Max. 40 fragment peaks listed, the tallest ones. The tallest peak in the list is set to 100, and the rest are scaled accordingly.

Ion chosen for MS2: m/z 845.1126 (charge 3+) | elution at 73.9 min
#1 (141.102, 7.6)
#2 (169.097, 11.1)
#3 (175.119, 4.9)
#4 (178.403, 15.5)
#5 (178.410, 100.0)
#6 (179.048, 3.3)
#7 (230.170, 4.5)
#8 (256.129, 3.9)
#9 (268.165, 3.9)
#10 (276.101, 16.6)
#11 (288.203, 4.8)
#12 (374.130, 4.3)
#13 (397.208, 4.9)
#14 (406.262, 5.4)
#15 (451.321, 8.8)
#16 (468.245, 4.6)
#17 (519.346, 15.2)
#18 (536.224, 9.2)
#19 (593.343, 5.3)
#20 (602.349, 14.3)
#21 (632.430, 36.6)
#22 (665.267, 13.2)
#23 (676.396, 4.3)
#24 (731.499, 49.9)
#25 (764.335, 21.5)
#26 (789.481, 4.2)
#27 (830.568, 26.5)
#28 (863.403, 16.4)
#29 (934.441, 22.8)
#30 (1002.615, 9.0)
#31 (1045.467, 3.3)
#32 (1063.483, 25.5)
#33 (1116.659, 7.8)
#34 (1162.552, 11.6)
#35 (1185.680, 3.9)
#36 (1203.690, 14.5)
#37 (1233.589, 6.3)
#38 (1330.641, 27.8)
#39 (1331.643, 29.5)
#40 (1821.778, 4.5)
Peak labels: 731.499 b4, 632.430 b3, 1331.643 y12 isotope, 1330.641 y12, 830.568 b5, 1063.483 y9, 934.441 y8, 764.335 y6, 863.403 y7, 519.346 b2, 1203.690 b9, 665.267 y5, 1162.552 y10, 169.097 internal PA, 536.224 y4, 1002.615 b7, 1116.659 b8, 141.102 internal PA-CO, 1233.589 y11, 406.262 b1, 175.119 y1, 397.208 internal PAVE, 468.245 internal PAVEA, 374.130 internal GDNS, 256.129 internal SPA, 268.165 internal PAV, 1185.680 b9-H2O, 1045.467 y9-H2O
Hits:
1. [+304.2071]-TLLVVGDNSPAVEAVVEC[+57.0215]NSR (very strong)
Modifications: a TMTpro tag on the N-terminus and carbamidomethylation on C18
Chemical formula: C101[13C]7H182N28[15N]2O37S
Intensity explained: 68%
Cleavages seen: 17 of 20
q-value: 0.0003
From protein: Protein NDRG3 (NDRG3, Q9UGV2)
Neutral mass: 2532.316 Da
Specificity: one end was not made by the enzyme
Stretches of unproven order: G6-D7, C18-S20

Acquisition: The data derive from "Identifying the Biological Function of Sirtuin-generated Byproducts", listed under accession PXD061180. Biological source: Homo sapiens. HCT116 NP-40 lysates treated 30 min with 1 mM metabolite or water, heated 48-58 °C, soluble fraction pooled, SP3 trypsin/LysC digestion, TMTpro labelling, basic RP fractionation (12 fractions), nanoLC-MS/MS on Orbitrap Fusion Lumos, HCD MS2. Protein cleavage by trypsin. The measurements used Orbitrap Fusion Lumos as the mass spectrometer and HCD for fragmentation.